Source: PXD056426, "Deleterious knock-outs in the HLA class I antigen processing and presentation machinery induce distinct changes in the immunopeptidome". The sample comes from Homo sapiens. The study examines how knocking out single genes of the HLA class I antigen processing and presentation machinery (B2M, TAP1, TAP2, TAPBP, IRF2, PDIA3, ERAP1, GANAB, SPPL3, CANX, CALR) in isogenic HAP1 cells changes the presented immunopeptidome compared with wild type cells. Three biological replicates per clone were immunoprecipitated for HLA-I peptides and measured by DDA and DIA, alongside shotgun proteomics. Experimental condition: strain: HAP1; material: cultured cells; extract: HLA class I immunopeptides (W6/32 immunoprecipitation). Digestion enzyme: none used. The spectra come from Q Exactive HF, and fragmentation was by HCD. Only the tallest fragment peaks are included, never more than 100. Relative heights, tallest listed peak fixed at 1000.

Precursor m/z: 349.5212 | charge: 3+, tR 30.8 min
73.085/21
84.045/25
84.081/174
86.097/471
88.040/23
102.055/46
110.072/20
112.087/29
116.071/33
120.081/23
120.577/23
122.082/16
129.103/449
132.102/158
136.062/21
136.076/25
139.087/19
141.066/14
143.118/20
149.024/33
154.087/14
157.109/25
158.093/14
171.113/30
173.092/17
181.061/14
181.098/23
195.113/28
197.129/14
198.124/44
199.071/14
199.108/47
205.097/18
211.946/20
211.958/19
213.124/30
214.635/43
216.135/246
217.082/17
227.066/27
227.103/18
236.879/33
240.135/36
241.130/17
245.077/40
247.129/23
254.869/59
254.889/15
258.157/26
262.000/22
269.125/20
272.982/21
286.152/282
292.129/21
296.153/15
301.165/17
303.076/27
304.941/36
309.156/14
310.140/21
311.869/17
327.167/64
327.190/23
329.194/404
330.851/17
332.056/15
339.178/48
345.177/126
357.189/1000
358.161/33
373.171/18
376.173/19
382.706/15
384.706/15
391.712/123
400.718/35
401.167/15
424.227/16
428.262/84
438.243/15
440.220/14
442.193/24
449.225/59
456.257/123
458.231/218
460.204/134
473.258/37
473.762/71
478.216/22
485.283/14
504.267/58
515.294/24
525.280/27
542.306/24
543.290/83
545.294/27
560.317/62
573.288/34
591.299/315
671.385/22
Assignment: REAVSKEDL
Conf.: 0.99
PTMs: none
Calculated monoisotopic mass: 1045.5404 Da
Mass error: +1.3 ppm
Intensity explained: 73%
Source protein: Pantothenate kinase 2, mitochondrial (PANK2, Q9BZ23)
Position in protein: 481-489
Species: Homo sapiens
Order taken from the database: R1-E2
Fragment annotation:
m/z 84.045: Imm-E-H2O
m/z 84.081: Imm-K-NH3
m/z 86.097: Imm-L/I
m/z 88.040: Imm-D
m/z 102.055: Imm-E
m/z 112.087: Imm-R-NH3
m/z 132.102: y1
m/z 143.118: int(AV-CO)
m/z 171.113: int(AV)
m/z 198.124: int(SK-H2O)
m/z 216.135: int(SK)
m/z 217.082: int(ED-CO)
m/z 227.066: int(ED-H2O)
m/z 245.077: int(ED)
m/z 247.129: y2
m/z 258.157: a2
m/z 269.125: b2-NH3
m/z 286.152: b2
m/z 296.153: y5²⁺
m/z 327.167: int(SKE-H2O)
m/z 327.190: b6-H2O²⁺
m/z 329.194: a3
m/z 339.178: b3-H2O
m/z 345.177: int(SKE)
m/z 357.189: b3
m/z 358.161: y3-H2O
m/z 373.171: int(KED)
m/z 376.173: y3
m/z 391.712: b7-H2O²⁺
m/z 400.718: b7²⁺
m/z 428.262: a4
m/z 438.243: b4-H2O
m/z 449.225: b8-H2O²⁺
m/z 456.257: b4
m/z 458.231: b8²⁺
m/z 460.204: int(SKED)
m/z 504.267: y4
m/z 515.294: a5
m/z 525.280: b5-H2O
m/z 543.290: b5
m/z 573.288: y5-H2O
m/z 591.299: y5
m/z 671.385: b6